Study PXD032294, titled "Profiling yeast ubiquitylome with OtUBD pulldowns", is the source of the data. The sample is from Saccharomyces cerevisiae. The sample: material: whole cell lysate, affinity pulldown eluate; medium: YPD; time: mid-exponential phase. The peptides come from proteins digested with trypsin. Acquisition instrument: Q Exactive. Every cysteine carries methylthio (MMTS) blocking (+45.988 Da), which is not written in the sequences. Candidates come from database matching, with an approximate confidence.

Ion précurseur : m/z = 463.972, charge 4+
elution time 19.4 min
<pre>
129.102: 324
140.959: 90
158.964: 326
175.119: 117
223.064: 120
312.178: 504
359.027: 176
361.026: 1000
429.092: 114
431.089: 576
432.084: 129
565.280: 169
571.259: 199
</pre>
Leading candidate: AKNNHISASGNSTSGDHR (confidence 60%)
Measured neutral mass: 1851.859 Da
Fragment assignments: 175.119 y_1 | 312.178 y_2 | 565.280 b_5 | 571.259 y_5